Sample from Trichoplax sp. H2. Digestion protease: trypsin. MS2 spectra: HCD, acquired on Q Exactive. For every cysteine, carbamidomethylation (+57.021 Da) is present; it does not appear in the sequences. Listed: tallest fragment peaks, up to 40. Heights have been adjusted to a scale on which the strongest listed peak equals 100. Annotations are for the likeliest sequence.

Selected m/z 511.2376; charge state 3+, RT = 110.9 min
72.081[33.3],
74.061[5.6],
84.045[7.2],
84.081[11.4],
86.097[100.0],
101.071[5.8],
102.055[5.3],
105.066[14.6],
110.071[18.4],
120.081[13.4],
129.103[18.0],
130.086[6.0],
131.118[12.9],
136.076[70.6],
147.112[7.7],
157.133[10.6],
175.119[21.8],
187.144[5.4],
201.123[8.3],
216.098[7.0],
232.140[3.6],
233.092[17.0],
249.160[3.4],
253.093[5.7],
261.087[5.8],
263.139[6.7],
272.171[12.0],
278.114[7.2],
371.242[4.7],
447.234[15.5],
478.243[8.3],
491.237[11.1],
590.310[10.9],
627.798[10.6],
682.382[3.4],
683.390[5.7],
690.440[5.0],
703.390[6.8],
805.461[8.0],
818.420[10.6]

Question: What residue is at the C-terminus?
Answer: R (arginine).

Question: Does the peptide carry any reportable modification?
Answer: No modification to report.

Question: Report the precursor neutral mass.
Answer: Result 1530.691 Da; calc: (m/z − 1.00728) × 3.

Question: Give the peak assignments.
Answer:
72.081: V immonium
86.097: L/I immonium
110.071: H immonium
136.076: Y immonium
175.119: y1
253.093: internal DH
261.087: b2-NH3
278.114: b2
478.243: y8(2+)
491.237: y4
590.310: y5
627.798: y11(2+)
703.390: y6
818.420: y7

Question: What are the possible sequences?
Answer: YNPSDHDIVNMAR (confidence 99%)

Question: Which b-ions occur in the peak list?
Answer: b2.